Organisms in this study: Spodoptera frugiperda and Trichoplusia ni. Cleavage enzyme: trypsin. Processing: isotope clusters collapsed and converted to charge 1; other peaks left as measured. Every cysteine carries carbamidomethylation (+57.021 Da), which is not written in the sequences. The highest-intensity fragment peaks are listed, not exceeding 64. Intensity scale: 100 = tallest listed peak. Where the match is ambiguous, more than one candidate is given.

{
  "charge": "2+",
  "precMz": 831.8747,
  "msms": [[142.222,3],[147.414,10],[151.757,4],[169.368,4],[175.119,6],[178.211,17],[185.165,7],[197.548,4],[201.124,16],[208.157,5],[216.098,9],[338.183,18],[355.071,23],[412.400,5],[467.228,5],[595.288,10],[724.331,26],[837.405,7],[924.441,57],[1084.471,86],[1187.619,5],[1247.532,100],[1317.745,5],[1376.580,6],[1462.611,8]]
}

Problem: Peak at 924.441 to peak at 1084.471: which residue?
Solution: Spacing 160.030 -> cysteine (C) with carbamidomethylation, residue mass 160.031.

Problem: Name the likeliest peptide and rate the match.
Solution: LSSQYCSLEQEYR (confidence 0.99)

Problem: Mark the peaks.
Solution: y1 175.119, y2 338.183, y3 467.228, y4 595.288, y5 724.331, y6 837.405, y7 924.441, y8 1084.471, y9 1247.532, y11 1462.611, b2 201.124, int(SQ) 216.098

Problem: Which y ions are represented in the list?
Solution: y1, y2, y3, y4, y5, y6, y7, y8, y9 and y11.

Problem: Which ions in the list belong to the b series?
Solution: b2.

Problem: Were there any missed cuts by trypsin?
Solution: No.